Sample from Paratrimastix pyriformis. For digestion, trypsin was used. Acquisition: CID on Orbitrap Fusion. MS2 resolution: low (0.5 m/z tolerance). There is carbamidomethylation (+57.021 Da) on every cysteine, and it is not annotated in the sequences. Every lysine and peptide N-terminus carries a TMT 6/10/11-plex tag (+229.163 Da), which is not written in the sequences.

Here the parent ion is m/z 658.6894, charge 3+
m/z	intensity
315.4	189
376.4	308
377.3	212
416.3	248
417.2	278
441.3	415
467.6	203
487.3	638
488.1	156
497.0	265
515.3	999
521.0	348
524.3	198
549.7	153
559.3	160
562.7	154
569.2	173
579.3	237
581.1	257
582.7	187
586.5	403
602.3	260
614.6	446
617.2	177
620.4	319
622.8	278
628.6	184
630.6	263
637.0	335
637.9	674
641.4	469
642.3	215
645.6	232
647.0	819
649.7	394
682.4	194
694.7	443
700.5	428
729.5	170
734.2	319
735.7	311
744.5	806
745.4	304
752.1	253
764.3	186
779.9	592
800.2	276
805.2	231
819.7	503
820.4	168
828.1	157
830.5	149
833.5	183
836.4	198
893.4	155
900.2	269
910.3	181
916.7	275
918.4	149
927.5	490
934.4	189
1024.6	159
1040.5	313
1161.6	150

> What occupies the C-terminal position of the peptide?
Arginine (R)

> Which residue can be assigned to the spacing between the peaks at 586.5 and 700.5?
Subtraction gives 114.0, which matches the residue mass of asparagine (N) (114.0).

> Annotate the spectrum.
416.3 (y3); 487.3 (y4); 586.5 (y5); 700.5 (y6); 927.5 (y8); 1040.5 (y9); 521.0 (y9^2+); 833.5 (b5); 934.4 (b6); 524.3 (b7^2+); 1161.6 (b8); 581.1 (b8^2+); 637.9 (b9^2+); 694.7 (b10^2+); 744.5 (b11^2+); 779.9 (b12^2+); 836.4 (b13^2+); 682.4 (y6-H2O); 515.3 (b7-H2O^2+); 735.7 (b11-H2O^2+); 734.2 (b4 or y13-H2O^2+); 488.1 (y4 M+1)

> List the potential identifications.
MEEDVTLNLNVALQR [99%]

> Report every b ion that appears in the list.
b5, b6, b7, b8, b9, b10, b11, b12 and b13.